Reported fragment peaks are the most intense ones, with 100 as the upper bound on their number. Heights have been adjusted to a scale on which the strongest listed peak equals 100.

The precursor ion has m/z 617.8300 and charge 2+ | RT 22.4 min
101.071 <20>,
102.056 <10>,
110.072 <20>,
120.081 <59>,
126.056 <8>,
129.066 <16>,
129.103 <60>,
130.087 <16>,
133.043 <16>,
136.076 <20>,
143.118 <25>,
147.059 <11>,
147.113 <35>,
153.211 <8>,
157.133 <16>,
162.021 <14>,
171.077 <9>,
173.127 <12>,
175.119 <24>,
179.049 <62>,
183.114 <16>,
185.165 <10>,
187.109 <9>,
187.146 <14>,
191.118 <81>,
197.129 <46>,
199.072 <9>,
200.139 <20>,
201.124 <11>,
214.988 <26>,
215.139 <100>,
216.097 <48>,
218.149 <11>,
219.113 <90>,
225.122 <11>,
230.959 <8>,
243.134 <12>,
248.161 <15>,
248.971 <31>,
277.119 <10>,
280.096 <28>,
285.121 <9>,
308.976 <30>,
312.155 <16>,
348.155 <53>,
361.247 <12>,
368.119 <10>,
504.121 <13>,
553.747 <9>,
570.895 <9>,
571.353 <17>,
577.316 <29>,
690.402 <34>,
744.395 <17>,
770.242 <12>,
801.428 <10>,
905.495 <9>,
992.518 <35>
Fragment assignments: 101.071 imm. Q | 102.056 a1 | 129.103 y1-H2O | 130.087 y1-NH3 | 147.113 y1 | 215.139 a2 | 225.122 b2-H2O | 243.134 b2 | 248.161 y2 | 312.155 b3-H2O | 361.247 y3 | 577.316 y5 | 690.402 y6 | 801.428 y7-NH3 | 905.495 y8 | 992.518 y9
First choice: EISSQLSEITK - 0.99
Modified residues: none
Precursor error: +0.2 ppm
Share of listed intensity explained: 30%
Backbone bonds with an ion: 7 of 10
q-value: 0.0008
Organism: Anncaliia algerae
Observed mass: 1233.645 Da
Stretches of unproven order: E1-I2, S4-Q5, S7-E8

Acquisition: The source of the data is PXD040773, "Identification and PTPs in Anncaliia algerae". The specimen is from Anncaliia algerae. Sample details: material: purified polar tubes from germinated spores; extract: total extract: 2.5% SDS with 100 mM DTT. Digestion of the proteins employed trypsin. Precursors were fragmented using HCD; instrument: Q Exactive HF.